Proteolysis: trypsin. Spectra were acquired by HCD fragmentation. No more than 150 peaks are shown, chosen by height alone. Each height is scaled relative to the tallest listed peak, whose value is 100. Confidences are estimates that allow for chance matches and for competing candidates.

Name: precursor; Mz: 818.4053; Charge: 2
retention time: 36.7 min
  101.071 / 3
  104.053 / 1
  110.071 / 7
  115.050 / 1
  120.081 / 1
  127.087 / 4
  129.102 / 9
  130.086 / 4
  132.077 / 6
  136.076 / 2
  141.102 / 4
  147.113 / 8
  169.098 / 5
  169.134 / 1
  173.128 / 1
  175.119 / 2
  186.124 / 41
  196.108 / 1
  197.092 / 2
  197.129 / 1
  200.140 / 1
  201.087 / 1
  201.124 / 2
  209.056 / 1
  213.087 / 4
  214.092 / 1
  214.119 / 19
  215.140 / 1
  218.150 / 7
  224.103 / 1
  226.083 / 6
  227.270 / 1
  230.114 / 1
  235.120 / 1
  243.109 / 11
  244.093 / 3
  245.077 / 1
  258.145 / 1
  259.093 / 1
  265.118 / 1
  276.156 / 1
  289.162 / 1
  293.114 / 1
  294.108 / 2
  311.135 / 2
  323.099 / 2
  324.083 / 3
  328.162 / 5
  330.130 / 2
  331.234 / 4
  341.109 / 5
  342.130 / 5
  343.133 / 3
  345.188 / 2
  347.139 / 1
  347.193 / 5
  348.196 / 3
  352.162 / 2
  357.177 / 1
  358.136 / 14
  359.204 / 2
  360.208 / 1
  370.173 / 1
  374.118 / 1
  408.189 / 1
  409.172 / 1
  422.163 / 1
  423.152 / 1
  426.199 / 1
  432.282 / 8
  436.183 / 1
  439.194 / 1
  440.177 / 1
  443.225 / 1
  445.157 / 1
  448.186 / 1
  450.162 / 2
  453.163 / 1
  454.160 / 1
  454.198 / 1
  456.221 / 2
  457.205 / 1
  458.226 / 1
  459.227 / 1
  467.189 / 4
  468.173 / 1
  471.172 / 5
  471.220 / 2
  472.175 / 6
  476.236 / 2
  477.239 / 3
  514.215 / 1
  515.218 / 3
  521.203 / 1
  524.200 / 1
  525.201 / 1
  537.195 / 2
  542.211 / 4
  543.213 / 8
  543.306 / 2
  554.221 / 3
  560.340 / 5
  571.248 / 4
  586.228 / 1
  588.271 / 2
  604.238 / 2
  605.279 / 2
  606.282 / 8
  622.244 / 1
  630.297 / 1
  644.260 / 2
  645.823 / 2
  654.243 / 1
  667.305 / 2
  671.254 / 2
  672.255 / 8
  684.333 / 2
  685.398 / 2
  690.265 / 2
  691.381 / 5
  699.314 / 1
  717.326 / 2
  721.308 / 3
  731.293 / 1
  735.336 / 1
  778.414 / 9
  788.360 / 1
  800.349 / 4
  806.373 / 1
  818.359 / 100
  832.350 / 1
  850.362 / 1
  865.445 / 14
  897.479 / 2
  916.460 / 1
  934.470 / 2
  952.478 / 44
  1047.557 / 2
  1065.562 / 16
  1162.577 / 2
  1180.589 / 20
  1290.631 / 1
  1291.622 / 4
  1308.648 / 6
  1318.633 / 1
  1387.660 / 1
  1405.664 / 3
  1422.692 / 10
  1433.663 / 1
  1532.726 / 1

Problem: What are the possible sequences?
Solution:
1) NVNQDISSSMQTLAK, 0.99

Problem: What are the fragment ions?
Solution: 101.071 = immonium Q; 104.053 = immonium M; 129.102 = y(1)-H2O; 130.086 = y(1)-NH3; 147.113 = y(1); 186.124 = a(2); 196.108 = b(2)-H2O; 197.092 = b(2)-NH3; 197.129 = internal TL-H2O; 200.140 = y(2)-H2O; 201.124 = y(2)-NH3; 214.119 = b(2); 215.140 = internal TL; 218.150 = y(2); 230.114 = internal QT; 243.109 = internal NQ; 244.093 = internal QD; 311.135 = b(3)-NH3; 328.162 = b(3); 331.234 = y(3); 347.139 = internal SMQ; 357.177 = internal QDI; 358.136 = internal NQD; 432.282 = y(4); 439.194 = b(4)-NH3; 448.186 = internal SMQT; 456.221 = b(4); 457.205 = internal VNQD; 471.220 = internal NQDI; 554.221 = b(5)-NH3; 560.340 = y(5); 571.248 = b(5); 645.823 = y(12)-H2O 2+; 667.305 = b(6)-NH3; 684.333 = b(6); 691.381 = y(6); 778.414 = y(7); 865.445 = y(8); 934.470 = y(9)-H2O; 952.478 = y(9); 1047.557 = y(10)-H2O; 1065.562 = y(10); 1162.577 = y(11)-H2O; 1180.589 = y(11); 1290.631 = y(12)-H2O; 1291.622 = y(12)-NH3; 1308.648 = y(12); 1405.664 = y(13)-NH3; 1422.692 = y(13)

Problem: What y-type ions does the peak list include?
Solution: y1, y2, y3, y4, y5, y6, y7, y8, y9, y10, y11, y12 and y13.

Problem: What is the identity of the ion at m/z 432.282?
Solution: Peak m/z 432.282 -> y(4): the last 4 residues (TLAK), charge 1+.

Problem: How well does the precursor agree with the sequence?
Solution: The calculated m/z equals 818.4040; accordingly, the error equals +1.6 ppm.